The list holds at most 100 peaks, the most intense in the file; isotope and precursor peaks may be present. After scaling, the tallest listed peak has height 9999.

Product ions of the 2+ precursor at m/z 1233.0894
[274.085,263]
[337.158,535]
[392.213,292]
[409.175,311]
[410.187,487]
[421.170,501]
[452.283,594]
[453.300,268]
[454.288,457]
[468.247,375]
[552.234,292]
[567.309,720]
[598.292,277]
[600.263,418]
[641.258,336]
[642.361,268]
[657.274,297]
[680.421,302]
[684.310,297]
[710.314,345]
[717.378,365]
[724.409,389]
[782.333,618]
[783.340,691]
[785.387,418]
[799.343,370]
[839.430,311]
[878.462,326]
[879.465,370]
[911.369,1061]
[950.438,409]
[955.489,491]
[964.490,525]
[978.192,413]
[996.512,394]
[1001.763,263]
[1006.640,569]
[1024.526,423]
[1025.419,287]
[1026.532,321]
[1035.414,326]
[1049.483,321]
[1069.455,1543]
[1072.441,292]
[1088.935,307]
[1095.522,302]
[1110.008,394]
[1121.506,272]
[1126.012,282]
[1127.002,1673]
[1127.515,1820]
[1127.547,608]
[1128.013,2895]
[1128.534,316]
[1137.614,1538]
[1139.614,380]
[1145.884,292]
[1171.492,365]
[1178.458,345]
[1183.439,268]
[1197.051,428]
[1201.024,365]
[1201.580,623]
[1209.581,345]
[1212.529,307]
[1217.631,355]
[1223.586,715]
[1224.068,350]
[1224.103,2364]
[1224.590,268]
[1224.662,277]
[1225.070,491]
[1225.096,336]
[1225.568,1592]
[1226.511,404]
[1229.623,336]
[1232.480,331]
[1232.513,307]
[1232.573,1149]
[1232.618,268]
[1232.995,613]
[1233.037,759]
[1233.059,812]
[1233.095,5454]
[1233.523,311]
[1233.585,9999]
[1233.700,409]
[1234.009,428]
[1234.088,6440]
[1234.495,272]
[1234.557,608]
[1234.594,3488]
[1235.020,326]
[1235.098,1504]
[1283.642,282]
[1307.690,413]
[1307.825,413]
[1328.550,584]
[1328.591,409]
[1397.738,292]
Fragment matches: y3 +N[+0.9840]M[+15.9949]K at 409.175; y8 at 782.333; y9 +E at 911.369; y11 +GT at 1069.455; y14 +STA at 1328.550; y23 2+ at 1127.002; b5 at 452.283; b6 +D at 567.309; b10 at 1024.526; b11 +I at 1137.614; b12 +S at 1224.662; b9-H2O at 878.462; b13-H2O at 1307.690; p-H2O 2+ at 1224.068
Match: VIPAADLSEQISTAGTEASGTGN[+0.9840]M[+15.9949]K
Estimated confidence: weak

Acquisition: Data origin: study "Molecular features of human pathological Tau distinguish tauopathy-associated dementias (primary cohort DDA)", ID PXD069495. Source organism: Homo sapiens. Sample details: material: cerebral cortex; clinical group: Alzheimer disease; extract: sarkosyl-insoluble fraction. Proteolysis was carried out with trypsin. MS/MS acquired on timsTOF Pro.